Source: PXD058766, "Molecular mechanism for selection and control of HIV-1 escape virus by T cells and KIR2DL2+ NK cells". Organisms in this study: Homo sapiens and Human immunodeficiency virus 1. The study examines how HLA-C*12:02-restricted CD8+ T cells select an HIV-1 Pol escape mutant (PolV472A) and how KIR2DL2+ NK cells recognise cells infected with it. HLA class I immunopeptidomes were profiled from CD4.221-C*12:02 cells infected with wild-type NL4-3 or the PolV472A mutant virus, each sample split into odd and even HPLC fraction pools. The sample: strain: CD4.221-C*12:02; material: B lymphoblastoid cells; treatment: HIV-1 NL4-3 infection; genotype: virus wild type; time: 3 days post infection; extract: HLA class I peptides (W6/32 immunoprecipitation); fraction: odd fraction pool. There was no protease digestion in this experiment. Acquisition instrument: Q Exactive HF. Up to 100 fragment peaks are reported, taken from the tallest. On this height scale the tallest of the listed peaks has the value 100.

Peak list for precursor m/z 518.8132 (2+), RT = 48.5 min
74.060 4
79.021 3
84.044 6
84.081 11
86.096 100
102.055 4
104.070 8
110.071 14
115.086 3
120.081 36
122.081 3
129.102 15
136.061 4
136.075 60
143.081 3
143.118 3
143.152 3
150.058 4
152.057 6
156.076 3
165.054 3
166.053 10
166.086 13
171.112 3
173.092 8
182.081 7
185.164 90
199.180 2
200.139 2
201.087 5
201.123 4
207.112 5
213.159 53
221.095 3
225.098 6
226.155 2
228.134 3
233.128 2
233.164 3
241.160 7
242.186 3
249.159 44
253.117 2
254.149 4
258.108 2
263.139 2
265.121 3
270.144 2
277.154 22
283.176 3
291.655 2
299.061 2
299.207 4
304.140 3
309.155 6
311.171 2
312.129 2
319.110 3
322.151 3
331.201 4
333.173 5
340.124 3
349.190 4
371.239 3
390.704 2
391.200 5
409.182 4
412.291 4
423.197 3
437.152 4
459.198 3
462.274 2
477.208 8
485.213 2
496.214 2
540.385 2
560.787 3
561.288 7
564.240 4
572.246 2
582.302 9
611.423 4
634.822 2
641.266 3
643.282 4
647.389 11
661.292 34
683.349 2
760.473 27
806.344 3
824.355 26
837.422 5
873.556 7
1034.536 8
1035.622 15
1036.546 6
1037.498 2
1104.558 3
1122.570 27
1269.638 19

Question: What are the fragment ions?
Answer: 150.058 = y1+ +M | 221.095 = y2+ +A | 349.190 = y3+ +K | 462.274 = y4+ +I | 647.389 = y6+ +GK | 760.473 = y7+ +I | 873.556 = y8+ +L | 277.154 = b2+ +YL | 249.159 = a2+ | 299.207 = int. IGK | 412.291 = int. LIGK | 84.081 = imm. K-NH3 | 86.096 = imm. L/I | 136.075 = imm. Y

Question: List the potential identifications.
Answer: YLIGKIKAM [almost certain]

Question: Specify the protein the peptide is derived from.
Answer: Protein Niban 1 (NIBAN1, Q9BZQ8, Homo sapiens), residues 322 to 330.

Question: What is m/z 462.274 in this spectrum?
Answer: That's y4+ at m/z 462.274, in other words the last 4 residues (IKAM), charge 1+.

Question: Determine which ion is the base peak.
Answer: What appears at m/z 86.096 is imm. L/I, namely the immonium ion of leucine or isoleucine.

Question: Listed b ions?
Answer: b2.